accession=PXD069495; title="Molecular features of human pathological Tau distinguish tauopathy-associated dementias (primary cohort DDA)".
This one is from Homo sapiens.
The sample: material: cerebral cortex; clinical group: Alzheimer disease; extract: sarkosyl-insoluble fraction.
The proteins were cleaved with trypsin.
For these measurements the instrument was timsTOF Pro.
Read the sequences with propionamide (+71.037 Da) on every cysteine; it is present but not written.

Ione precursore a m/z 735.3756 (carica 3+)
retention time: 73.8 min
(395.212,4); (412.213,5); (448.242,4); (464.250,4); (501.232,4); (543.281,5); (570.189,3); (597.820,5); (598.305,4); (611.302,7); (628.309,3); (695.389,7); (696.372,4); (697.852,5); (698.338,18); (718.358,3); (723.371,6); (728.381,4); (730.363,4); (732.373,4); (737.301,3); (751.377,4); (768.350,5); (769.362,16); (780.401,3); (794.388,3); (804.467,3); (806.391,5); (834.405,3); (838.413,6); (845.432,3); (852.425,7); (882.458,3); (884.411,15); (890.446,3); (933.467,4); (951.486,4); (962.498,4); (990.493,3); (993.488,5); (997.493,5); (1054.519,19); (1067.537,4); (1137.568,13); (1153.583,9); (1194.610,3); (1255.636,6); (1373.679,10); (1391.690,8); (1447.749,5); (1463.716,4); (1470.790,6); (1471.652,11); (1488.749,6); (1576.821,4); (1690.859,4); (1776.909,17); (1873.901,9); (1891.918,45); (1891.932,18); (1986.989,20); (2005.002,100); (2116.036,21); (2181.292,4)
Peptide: AQIDSNIAHTVGLWSYATEK
Confidence: 0.99
Modifications: none | Elemental formula: C98H150N26O32 | Backbone bonds with an ion: 12 of 19 | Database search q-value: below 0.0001 | Organism: Homo sapiens | Observed mass: 2203.105 Da | Order not shown by the fragments: A1-Q2, N6-A8, H9-T10, A17-K20
Annotated peaks: y4 = 448.24, y5 = 611.30, y6 = 698.34, y7 = 884.41, y8 = 997.49, y9 = 1054.52, y10 = 1153.58, y12 = 1391.69, y15 2+ = 845.43, y16 = 1776.91, y17 = 1891.92, y18 = 2005.00, y12-H2O = 1373.68, y17-H2O = 1873.90, y18-H2O = 1986.99, y19-NH3 = 2116.04, b14-H2O = 1488.75